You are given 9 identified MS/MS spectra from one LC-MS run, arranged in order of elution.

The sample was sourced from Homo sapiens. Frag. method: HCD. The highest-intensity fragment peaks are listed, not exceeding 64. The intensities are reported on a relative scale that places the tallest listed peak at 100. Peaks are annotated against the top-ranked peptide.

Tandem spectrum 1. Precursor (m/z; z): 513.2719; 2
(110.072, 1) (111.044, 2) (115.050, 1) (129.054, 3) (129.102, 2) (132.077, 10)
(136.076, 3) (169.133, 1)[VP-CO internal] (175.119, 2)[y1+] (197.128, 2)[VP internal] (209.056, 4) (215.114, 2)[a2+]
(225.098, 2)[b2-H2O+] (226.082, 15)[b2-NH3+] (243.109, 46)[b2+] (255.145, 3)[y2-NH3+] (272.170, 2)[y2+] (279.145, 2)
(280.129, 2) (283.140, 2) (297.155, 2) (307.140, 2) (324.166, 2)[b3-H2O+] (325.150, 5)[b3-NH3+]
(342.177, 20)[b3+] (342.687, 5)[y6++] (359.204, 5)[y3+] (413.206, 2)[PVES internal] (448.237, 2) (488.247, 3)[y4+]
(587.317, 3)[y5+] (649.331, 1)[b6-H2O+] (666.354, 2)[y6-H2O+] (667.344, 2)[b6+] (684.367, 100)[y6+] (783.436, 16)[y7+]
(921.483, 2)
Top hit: NQVPVESPR
Reliability: firm, 99%
Protein: Small ribosomal subunit protein mS29 (DAP3, P51398)

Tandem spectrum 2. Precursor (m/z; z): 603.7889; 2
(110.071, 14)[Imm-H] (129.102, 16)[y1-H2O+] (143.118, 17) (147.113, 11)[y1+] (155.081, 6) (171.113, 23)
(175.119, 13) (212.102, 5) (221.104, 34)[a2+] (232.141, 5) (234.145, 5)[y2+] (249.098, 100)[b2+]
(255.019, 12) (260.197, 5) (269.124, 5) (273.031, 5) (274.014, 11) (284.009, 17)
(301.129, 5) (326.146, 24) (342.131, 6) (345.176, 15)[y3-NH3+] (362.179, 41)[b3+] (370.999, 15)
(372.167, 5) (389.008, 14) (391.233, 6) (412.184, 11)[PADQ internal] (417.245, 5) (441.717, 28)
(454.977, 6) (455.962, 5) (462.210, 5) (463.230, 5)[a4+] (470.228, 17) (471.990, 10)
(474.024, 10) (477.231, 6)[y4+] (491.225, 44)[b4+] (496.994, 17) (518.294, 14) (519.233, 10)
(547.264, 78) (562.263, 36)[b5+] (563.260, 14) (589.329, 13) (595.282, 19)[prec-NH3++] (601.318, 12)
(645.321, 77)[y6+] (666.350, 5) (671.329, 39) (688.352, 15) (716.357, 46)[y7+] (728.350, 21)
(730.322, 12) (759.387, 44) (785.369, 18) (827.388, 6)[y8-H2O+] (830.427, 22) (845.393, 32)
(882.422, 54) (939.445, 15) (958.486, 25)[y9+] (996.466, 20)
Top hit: (pyro)-QHLEAPADQSK
Reliability: firm, 99%
Protein: Small ribosomal subunit protein mS23 (MRPS23, Q9Y3D9)

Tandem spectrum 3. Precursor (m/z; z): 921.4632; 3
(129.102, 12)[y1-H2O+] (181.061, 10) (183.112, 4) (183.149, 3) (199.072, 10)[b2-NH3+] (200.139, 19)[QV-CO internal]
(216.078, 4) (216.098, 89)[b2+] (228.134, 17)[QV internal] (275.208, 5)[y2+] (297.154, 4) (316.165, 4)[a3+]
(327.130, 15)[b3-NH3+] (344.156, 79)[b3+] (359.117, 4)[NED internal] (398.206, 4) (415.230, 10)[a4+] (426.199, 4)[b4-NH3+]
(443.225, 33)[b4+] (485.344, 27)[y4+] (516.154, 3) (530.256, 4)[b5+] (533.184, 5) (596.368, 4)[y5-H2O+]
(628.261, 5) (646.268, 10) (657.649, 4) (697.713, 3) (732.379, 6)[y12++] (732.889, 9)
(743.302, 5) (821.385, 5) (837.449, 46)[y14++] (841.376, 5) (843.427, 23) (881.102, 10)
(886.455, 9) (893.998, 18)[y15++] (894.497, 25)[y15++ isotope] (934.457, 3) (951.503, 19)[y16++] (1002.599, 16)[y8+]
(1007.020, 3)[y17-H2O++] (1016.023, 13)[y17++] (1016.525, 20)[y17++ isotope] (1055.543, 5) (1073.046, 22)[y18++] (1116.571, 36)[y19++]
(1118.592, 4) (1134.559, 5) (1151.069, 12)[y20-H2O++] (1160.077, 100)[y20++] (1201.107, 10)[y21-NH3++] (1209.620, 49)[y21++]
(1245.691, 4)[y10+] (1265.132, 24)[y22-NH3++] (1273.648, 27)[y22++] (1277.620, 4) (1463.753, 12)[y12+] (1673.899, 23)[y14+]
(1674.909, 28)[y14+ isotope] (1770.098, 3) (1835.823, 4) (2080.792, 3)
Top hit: SQQVSSNEDLPISMENPYKEPLKK at M+1
Reliability: good, 90%
Protein: Small ribosomal subunit protein bS18m (MRPS18C, Q9Y3D5)

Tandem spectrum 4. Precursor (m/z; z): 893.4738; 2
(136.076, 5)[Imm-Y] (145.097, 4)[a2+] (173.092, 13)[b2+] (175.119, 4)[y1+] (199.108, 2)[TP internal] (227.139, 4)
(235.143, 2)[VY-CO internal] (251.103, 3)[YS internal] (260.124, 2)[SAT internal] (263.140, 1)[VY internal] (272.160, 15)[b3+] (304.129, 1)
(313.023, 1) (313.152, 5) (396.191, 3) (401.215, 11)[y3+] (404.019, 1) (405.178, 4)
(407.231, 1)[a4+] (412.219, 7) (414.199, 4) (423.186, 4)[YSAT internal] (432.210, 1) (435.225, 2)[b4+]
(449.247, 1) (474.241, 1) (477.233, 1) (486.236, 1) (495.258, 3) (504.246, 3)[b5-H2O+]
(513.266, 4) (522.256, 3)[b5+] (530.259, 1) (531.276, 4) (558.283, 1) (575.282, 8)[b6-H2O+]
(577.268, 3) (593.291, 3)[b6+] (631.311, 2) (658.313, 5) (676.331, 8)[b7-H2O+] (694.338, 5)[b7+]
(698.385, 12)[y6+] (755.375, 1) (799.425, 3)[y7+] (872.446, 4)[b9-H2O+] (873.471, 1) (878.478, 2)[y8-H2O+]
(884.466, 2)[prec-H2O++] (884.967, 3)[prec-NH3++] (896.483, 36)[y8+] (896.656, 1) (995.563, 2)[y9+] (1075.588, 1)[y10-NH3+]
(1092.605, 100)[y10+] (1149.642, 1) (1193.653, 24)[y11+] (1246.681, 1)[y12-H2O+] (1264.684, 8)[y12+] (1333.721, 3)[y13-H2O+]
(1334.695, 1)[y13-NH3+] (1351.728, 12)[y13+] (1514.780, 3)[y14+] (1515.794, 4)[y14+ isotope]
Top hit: TAVYSATPVPTPSLPER
Reliability: firm, 99%
Protein: Small ribosomal subunit protein mS35 (MRPS35, P82673)

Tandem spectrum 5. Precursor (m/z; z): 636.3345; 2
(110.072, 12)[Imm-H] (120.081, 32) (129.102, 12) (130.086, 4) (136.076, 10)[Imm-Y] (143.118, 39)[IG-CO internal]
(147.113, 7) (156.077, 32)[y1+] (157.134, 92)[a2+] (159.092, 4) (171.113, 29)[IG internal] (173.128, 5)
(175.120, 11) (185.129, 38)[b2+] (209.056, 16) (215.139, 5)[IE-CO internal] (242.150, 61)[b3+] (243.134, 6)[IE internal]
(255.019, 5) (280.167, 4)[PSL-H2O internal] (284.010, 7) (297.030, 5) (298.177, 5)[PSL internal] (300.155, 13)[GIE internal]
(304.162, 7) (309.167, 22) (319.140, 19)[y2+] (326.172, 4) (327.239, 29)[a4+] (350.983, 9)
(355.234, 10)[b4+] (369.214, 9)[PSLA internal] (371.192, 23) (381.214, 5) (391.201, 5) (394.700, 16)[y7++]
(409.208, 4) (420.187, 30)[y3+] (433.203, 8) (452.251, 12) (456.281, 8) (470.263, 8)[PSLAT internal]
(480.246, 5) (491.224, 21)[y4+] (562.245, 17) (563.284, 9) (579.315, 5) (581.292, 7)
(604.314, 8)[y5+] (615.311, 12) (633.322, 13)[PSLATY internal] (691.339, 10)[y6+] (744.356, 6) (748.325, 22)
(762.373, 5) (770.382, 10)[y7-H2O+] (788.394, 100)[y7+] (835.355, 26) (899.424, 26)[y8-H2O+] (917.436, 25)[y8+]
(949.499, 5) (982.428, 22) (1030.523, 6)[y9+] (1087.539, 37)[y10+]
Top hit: AIGIEPSLATYH
Reliability: firm, 99%
Protein: Small ribosomal subunit protein mS39 (PTCD3, Q96EY7)

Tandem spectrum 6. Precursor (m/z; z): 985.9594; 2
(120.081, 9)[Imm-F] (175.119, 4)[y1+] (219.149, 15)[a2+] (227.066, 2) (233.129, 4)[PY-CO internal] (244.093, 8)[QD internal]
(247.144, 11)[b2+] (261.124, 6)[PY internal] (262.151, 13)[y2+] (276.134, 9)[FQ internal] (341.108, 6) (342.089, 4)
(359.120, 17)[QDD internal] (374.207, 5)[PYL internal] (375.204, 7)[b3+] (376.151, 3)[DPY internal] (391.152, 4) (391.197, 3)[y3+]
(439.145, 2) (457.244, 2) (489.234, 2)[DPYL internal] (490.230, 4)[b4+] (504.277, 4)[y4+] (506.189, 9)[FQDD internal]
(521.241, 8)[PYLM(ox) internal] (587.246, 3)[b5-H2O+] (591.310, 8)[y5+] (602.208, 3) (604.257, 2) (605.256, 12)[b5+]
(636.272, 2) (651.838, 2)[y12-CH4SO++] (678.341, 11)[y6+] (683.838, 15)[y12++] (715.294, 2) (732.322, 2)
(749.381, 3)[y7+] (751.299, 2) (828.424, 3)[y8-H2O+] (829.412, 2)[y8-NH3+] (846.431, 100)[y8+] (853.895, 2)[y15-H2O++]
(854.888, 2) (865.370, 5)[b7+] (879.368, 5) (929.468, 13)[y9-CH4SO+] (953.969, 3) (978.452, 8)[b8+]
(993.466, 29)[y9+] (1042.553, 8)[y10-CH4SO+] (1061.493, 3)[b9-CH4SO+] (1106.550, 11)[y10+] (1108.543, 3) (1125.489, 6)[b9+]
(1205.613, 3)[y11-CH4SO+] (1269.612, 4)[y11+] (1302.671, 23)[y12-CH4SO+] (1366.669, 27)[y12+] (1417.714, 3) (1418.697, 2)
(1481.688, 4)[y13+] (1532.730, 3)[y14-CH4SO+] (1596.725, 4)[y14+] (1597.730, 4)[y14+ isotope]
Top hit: VFQDDPYLM(ox)PASSLESR
Reliability: firm, 99%
Protein: Small ribosomal subunit protein mS39 (PTCD3, Q96EY7)

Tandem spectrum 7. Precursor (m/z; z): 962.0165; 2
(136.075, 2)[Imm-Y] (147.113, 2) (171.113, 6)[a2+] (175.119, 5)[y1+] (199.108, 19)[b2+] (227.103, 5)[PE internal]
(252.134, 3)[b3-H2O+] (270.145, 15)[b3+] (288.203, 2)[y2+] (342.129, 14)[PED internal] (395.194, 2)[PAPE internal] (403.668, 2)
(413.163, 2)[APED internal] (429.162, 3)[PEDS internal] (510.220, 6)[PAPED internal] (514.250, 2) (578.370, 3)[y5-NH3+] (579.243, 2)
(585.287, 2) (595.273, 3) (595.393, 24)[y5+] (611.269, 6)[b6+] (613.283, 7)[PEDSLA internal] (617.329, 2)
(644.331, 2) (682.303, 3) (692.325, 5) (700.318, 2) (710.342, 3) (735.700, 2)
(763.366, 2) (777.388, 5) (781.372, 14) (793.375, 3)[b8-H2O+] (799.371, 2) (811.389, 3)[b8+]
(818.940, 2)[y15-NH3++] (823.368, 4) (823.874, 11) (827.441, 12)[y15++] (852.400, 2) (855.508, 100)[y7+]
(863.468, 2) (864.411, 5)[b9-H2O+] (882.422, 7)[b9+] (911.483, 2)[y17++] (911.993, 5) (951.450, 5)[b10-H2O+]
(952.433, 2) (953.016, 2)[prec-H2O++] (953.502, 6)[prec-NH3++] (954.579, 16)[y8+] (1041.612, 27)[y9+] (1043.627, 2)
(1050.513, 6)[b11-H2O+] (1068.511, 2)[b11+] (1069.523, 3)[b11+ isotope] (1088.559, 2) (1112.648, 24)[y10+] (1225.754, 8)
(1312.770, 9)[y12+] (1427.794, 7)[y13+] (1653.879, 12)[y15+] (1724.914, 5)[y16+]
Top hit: TPAPEDSLASVPYPPLLR
Reliability: firm, 99%
Protein: Small ribosomal subunit protein mS34 (MRPS34, P82930)

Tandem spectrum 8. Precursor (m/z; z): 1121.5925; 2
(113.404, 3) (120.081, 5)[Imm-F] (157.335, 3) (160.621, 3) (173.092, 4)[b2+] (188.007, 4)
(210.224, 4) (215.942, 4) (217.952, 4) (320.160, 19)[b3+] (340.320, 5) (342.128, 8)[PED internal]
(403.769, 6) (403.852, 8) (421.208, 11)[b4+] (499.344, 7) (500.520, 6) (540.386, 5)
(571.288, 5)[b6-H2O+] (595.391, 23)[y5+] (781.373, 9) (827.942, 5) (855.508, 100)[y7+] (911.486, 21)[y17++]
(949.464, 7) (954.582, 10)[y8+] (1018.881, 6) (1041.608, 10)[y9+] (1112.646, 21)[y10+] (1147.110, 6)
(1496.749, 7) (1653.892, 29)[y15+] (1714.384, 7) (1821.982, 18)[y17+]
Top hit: TAFTPAPEDSLASVPYPPLLR
Reliability: good, 90%
Protein: Small ribosomal subunit protein mS34 (MRPS34, P82930)

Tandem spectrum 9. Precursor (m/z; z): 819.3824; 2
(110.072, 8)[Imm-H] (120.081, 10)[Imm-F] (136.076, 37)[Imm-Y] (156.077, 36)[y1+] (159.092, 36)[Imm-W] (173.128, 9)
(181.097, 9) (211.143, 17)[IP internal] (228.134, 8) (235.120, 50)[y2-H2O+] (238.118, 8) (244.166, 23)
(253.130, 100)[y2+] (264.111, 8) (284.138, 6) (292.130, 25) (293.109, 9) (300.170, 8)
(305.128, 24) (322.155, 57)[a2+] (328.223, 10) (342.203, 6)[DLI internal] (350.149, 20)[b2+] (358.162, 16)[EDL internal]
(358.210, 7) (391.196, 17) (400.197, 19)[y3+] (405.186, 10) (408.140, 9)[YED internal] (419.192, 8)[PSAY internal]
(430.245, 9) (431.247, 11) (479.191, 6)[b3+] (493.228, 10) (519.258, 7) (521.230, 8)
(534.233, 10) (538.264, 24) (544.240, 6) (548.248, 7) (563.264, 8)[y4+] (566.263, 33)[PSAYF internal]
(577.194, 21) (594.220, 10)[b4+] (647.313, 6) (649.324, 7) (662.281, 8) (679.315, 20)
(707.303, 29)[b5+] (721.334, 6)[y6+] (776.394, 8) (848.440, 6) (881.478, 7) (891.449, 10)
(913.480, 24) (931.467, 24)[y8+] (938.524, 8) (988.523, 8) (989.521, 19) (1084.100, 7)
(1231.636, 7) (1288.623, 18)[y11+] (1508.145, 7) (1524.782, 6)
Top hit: WYEDLIPSAYFPH
Reliability: firm, 99%
Protein: Small ribosomal subunit protein mS39 (PTCD3, Q96EY7)